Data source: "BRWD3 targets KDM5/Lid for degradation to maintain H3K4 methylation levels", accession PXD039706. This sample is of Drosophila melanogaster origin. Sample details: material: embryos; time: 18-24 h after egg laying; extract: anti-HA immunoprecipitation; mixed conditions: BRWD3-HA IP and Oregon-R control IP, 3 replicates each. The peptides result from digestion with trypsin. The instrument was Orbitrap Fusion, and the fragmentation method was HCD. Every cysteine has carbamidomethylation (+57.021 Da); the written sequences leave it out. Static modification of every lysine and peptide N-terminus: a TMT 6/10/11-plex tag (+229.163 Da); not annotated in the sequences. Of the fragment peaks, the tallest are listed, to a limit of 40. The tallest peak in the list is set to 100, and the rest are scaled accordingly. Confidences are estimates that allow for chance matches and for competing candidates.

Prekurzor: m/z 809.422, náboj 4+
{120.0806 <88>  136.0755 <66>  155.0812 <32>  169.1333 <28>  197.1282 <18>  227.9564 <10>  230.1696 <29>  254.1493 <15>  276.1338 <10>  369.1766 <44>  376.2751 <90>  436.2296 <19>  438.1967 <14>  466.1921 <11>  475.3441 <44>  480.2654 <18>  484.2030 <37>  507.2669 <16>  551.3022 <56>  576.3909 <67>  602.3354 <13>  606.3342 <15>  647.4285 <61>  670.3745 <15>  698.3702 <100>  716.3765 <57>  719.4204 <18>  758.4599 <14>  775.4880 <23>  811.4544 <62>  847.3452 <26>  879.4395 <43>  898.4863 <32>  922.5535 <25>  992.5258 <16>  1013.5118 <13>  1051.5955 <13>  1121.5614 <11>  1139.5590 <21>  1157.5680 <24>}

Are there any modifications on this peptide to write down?
Yes. What should be reported: deamidation on N7.

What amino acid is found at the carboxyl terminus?
K = lysine.

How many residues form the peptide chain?
It has 26 residues.

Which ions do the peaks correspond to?
376.28 y1, 475.34 y2, 576.39 y3, 647.43 y4, 775.49 y5, 922.55 y6, 1051.60 y7, 480.27 b2, 551.30 b3, 698.37 b4, 811.45 b5, 898.49 b6, 1013.51 b7, 1157.57 b9, 758.46 y5-NH3, 1139.56 b9-H2O, 670.37 a4, 155.08 internal PG, 169.13 internal PV-CO, 197.13 internal PV, 254.15 internal VPG, 276.13 internal FQ, 369.18 internal PGVD, 484.20 internal PGVDD, 120.08 F immonium, 136.08 Y immonium, 230.17 tag ion

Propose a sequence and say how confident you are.
SYAFLSN(deam)GSLPVPGVDDYAEFQATVK
Confidence: confident, 99%

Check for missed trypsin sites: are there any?
None.

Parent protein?
Myosin heavy chain, non-muscle (zip, Q99323), residues 398 to 423; number of other genes with the same peptide: 2.

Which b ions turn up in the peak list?
b2, b3, b4, b5, b6, b7 and b9.